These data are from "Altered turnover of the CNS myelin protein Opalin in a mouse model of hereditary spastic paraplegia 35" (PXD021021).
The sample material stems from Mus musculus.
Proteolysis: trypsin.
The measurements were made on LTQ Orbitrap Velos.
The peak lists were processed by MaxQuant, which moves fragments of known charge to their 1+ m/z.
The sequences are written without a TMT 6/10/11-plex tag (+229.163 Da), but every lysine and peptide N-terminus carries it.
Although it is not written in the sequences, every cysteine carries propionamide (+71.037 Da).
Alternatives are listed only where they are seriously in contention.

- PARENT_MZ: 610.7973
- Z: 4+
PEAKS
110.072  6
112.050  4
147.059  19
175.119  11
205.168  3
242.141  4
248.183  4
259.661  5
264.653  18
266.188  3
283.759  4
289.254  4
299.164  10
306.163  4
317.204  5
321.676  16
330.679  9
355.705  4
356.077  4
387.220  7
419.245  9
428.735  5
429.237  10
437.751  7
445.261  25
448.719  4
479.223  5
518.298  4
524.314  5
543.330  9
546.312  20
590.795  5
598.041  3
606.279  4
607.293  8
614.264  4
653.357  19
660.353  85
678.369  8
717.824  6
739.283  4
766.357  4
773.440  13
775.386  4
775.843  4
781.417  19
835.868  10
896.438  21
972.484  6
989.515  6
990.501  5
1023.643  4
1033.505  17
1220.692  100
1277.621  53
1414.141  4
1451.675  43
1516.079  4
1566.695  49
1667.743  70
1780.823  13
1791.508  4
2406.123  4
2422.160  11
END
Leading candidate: SQTNLTDCPFHDQPHLMR
Certainty: 99%
PTMs: only the fixed ones
Formula: C101[13C]4H163N30[15N]O32S2
Calculated mass: 2439.1626 Da
Mass error: -1.0 ppm
Matched intensity: 59%
Backbone bonds with an ion: 16 of 17
Stretches of unproven order: P14-H15
Peaks accounted for:
imm. H	110.072
y(1)	175.119
y(2)	306.163
b(1)	317.204
y(3)	419.245
b(2)	445.261
y(7)++	448.719
b(3)	546.312
y(9)++	590.795
y(5)	653.357
b(4)	660.353
y(11)-NH3++	717.824
b(5)	773.440
y(6)	781.417
y(7)	896.438
b(7)-NH3	972.484
b(7)	989.515
y(8)	1033.505
y(10)	1277.621
y(11)	1451.675
y(12)	1566.695
y(13)	1667.743
y(14)	1780.823